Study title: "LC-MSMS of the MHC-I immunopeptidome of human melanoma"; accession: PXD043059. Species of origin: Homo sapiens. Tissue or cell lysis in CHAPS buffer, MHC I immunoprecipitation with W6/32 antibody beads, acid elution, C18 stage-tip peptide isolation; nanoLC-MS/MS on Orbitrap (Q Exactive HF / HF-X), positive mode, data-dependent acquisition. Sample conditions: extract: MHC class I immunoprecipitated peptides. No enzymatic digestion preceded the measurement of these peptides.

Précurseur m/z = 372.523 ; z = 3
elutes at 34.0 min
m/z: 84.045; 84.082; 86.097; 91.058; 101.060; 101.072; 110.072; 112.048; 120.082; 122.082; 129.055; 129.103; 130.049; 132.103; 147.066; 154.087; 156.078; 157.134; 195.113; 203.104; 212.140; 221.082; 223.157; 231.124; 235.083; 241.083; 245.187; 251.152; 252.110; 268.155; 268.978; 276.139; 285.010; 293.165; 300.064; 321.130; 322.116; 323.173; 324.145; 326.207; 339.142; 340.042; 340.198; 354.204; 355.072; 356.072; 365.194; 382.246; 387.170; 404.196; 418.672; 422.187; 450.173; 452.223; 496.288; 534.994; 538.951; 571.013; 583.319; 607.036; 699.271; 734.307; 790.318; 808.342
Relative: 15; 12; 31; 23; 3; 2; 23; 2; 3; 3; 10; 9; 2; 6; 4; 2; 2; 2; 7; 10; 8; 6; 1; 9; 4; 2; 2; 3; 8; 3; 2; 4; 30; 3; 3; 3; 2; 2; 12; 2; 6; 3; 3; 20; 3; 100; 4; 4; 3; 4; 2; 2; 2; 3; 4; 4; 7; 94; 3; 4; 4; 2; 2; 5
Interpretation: KM[Oxidation]QESNHLL, very likely, 90%
Modifications: oxidation on M2
Explained intensity: 22%
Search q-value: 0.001
Source protein: Laminin subunit alpha-1 (LAMA1, P25391)
Protein positions: 1774-1782
Species: Homo sapiens
Ion assignments: 84.045: immonium E-18; 84.082: immonium K-17; 86.097: immonium L/I; 101.072: immonium Q; 110.072: immonium H; 132.103: y1; 212.140: b2-64; 245.187: y2; 276.139: b2; 340.198: b3-64; 382.246: y3; 387.170: b3-17; 404.196: b3; 496.288: y4; 583.319: y5; 734.307: b6